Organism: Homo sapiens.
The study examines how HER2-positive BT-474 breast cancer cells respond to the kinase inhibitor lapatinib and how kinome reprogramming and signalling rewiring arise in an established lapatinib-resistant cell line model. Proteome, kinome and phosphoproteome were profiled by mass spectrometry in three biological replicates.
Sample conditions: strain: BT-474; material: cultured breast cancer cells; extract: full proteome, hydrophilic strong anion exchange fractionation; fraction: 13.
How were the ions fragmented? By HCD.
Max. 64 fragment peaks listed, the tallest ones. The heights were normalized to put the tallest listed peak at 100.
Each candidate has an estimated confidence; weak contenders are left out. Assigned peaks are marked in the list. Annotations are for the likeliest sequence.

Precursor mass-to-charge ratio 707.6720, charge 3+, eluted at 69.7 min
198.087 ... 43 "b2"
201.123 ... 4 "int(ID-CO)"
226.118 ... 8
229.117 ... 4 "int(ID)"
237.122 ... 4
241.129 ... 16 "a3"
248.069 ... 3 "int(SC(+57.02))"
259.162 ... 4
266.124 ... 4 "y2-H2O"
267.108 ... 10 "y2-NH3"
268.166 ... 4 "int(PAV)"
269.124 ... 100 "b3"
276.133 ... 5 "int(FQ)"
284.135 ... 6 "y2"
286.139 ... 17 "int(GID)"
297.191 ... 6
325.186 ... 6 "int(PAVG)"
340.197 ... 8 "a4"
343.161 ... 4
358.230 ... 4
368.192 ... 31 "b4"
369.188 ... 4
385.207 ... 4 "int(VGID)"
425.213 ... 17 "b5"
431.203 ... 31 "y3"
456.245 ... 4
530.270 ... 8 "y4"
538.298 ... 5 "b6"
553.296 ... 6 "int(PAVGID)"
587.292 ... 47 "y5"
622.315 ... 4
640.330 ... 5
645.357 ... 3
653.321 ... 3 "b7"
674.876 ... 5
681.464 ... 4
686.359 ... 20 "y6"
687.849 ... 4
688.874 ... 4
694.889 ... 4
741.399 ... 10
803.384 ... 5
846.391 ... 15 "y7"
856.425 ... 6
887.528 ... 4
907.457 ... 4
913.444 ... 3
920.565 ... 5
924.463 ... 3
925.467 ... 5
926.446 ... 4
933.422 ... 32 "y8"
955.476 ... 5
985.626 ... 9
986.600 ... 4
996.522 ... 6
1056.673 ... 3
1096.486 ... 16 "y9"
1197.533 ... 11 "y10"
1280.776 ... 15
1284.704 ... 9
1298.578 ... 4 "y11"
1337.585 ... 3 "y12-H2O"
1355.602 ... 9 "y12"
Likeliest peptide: (+43.01)-GPAVGIDLGTTYSC(+57.02)VGVFQH 99%
Monoisotopic mass: 2119.9997 Da | Precursor mass error: -2.6 ppm | Matched intensity: 74% | Cleavages seen: 17 of 19 | Order not shown by the fragments: G1-P2, Q19-H20